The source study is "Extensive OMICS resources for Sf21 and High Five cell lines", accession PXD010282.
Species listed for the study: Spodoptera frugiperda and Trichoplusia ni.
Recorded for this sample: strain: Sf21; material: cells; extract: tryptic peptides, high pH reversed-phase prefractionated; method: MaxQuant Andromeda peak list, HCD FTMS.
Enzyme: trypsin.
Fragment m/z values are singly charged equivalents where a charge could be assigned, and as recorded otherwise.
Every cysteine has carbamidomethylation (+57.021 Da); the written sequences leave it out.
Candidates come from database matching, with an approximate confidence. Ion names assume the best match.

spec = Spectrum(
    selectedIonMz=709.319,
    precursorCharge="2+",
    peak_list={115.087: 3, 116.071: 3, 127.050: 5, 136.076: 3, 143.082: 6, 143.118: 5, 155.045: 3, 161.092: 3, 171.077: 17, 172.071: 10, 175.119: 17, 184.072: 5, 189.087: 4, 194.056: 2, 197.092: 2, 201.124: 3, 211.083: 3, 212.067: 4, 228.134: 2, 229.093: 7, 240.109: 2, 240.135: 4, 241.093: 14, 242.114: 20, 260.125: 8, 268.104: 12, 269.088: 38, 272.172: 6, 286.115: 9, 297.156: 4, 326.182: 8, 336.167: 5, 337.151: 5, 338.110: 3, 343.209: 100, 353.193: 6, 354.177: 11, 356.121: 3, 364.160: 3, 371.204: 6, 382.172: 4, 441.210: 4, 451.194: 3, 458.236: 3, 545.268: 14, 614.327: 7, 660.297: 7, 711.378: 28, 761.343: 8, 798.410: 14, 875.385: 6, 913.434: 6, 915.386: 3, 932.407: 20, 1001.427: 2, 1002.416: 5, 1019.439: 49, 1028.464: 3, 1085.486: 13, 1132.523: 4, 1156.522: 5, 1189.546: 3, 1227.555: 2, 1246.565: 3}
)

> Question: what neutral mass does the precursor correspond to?
It is 1416.623 Da, since (m/z − 1.00728) × 2 gives that value.

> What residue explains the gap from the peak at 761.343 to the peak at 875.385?
The step is 114.042; asparagine (N) has residue mass 114.043 and matches it.

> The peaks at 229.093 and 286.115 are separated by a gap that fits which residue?
The interval measures 57.022 and matches glycine (G), residue mass 57.021.

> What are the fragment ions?
y1 = 175.12, y3 = 343.21, y4 = 458.24, y5 = 545.27, y6 = 660.30, y7 = 761.34, y8 = 875.39, y9 = 932.41, y10 = 1019.44, y11 = 1132.52, y12 = 1189.55, y13 = 1246.57, b2 = 172.07, b3 = 229.09, b4 = 286.12, y3-NH3 = 326.18, y4-NH3 = 441.21, y9-NH3 = 915.39, y10-H2O = 1001.43, y10-NH3 = 1002.42, b2-NH3 = 155.05, b3-H2O = 211.08, b3-NH3 = 212.07, b4-H2O = 268.10, b4-NH3 = 269.09, b5-NH3 = 382.17, int. IS = 201.12, int. GGI = 228.13

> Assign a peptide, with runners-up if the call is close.
GNGGISGNTDSDPAR
Match confidence: 99%
Not ruled out: -

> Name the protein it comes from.
AP-2 complex subunit mu (LOC118268893, A0A2H1WBL6, Spodoptera frugiperda), residues 226 to 240.

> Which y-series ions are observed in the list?
y1, y3, y4, y5, y6, y7, y8, y9, y10, y11, y12 and y13.